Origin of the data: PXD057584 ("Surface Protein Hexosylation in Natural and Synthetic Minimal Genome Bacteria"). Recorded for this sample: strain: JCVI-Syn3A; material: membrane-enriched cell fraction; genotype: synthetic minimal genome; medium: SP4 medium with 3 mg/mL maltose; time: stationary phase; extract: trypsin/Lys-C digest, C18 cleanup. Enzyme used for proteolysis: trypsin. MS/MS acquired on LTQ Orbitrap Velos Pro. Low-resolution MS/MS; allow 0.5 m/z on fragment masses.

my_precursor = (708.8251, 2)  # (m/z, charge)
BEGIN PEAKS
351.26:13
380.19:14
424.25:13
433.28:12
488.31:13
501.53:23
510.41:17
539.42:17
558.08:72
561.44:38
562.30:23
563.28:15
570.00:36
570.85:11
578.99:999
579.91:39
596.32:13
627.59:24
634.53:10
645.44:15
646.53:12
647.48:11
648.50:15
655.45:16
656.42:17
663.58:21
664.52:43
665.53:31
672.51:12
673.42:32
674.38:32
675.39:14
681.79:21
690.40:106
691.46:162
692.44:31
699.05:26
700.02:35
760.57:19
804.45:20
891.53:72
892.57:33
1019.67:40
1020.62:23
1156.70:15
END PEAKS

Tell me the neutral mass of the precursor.
From (m/z − 1.00728) × 2 we get 1415.636 Da.

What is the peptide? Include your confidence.
1) YPHQMSGGQQQR 98%

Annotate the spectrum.
578.99 -> y10++, 627.59 -> y11++, 673.42 -> y6, 700.02 -> p-H2O++, 891.53 -> y8, 892.57 -> y8 isotope, 1019.67 -> y9, 1020.62 -> y9 isotope

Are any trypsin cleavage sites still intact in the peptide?
Missed sites: 0.

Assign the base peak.
Peak m/z 578.99 -> y10++: the last 10 residues (HQMSGGQQQR), charge 2+.